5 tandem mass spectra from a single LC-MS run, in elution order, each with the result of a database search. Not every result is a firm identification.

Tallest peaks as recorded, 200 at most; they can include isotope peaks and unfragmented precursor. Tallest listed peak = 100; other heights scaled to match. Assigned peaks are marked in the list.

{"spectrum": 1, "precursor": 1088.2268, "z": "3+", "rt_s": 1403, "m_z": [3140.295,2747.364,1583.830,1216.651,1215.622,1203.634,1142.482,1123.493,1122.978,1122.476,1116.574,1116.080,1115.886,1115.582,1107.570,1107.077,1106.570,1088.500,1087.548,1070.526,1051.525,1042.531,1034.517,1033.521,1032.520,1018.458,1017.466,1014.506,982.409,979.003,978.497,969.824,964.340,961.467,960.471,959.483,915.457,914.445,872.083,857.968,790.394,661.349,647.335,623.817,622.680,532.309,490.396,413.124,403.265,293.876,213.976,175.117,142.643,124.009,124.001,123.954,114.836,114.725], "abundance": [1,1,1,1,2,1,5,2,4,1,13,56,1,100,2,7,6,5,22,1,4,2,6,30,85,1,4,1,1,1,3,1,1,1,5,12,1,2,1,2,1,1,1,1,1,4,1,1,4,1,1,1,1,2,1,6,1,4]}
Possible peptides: not identified
Precursor neutral mass: 3261.659 Da

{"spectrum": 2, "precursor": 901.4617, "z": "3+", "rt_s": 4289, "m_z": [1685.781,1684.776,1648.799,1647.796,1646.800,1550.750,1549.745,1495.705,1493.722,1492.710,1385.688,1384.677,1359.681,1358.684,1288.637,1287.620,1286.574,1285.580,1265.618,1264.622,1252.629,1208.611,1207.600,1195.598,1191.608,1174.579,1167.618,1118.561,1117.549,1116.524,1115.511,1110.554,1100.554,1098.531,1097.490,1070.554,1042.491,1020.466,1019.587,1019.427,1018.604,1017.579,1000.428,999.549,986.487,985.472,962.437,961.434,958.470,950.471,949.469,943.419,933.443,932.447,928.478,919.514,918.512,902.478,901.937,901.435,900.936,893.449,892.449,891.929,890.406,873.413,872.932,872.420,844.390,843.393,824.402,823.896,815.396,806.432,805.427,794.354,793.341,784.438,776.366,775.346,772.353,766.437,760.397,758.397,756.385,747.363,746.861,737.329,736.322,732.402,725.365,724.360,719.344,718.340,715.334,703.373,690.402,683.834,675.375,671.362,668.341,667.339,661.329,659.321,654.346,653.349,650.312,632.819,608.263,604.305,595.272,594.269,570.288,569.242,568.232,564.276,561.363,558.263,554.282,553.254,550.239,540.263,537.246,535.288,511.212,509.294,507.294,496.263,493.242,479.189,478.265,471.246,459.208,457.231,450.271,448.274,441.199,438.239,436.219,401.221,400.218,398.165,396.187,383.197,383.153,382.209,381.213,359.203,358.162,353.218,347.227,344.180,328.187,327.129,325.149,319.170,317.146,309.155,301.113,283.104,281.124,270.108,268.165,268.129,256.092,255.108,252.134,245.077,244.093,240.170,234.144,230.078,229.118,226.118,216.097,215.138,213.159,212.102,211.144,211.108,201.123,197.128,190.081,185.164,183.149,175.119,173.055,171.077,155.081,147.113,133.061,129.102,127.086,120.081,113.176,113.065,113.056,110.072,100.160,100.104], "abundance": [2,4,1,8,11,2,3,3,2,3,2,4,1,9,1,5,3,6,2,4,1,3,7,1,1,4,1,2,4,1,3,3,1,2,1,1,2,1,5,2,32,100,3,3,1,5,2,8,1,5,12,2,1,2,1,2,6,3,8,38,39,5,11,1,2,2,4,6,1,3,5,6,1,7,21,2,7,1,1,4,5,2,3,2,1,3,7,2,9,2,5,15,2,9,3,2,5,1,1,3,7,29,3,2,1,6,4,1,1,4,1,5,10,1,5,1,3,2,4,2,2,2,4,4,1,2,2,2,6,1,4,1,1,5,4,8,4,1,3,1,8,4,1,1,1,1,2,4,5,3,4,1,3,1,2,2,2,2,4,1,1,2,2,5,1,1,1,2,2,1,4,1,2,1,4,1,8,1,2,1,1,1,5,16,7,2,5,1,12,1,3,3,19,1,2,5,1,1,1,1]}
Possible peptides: none found
Precursor neutral mass: 2701.363 Da
Some peaks fit a peptide that may have been co-isolated: GPPGPM[Oxidation]GPPGLAGPPGESGR, 2+, precursor 900.94. Ions: b2 155.081, y1 175.119, b3 252.134, b4 309.155, y3 319.170, y13 1191.608, y17 1549.745, y18 1646.800

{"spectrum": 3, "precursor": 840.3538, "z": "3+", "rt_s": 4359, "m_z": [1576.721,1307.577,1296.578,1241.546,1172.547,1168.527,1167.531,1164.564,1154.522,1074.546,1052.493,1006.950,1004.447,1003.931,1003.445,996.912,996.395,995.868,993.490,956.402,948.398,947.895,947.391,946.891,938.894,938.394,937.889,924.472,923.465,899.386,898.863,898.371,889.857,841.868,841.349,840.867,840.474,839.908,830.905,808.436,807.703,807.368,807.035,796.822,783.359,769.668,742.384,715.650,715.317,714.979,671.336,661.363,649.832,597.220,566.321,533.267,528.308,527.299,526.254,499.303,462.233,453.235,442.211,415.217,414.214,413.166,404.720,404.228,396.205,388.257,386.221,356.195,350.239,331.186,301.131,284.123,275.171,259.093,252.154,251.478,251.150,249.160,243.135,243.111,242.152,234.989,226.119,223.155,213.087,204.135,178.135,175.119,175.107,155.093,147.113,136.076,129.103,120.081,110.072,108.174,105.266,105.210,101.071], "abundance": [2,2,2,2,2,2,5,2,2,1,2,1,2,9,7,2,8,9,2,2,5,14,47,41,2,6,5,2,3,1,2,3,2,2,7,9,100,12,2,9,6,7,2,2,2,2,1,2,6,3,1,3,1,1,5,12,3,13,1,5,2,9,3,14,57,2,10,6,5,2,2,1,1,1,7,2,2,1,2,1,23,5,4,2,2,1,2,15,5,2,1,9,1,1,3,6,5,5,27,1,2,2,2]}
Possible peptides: no confident match
Precursor neutral mass: 2518.040 Da

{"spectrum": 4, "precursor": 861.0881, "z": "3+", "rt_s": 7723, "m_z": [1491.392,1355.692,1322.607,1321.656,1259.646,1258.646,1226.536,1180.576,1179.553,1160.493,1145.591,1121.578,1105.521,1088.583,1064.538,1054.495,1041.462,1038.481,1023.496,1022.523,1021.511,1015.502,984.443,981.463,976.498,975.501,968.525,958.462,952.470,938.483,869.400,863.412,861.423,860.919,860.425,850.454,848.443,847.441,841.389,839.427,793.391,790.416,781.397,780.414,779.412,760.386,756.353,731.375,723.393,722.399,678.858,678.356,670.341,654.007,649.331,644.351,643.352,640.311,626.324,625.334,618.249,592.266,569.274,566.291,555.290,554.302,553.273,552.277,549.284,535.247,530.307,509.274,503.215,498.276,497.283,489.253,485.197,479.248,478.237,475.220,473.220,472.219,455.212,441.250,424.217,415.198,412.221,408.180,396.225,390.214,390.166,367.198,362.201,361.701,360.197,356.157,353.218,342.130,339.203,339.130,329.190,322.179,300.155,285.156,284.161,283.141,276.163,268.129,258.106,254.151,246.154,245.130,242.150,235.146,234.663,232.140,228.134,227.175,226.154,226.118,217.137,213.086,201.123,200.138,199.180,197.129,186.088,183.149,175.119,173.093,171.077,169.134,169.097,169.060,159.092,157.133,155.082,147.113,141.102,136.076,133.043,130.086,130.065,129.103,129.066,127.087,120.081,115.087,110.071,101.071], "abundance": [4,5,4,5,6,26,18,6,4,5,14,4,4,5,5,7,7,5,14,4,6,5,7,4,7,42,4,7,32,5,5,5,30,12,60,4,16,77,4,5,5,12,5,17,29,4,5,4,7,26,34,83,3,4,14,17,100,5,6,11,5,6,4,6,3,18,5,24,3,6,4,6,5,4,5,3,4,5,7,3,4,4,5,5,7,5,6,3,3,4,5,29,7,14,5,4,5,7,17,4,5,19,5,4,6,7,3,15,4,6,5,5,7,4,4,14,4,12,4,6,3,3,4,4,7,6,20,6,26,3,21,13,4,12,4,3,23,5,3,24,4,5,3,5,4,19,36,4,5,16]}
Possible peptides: no peptide assigned
Precursor neutral mass: 2580.242 Da

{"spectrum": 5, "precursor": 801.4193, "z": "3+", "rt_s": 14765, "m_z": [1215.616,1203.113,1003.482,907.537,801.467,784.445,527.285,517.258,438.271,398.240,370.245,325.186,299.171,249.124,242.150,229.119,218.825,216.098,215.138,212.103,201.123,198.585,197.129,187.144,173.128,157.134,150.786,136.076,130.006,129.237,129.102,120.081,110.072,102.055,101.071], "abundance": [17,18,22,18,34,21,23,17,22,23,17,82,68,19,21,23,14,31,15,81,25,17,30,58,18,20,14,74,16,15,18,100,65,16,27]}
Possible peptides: none found
Precursor neutral mass: 2401.236 Da

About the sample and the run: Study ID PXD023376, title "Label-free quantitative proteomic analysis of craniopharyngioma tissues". Material from Homo sapiens was analysed. Label-free proteomic comparison of the two craniopharyngioma subtypes, adamantinomatous (ACP) and papillary (PCP), using frozen tumor tissue. Six ACP and six PCP tumors were each analysed by single-run LC-MS/MS to find subtype-associated protein changes. Sample conditions: material: tumor tissue; clinical group: adamantinomatous craniopharyngioma. enzyme=trypsin. Tandem mass spectra were obtained on Q Exactive Plus by means of HCD fragmentation.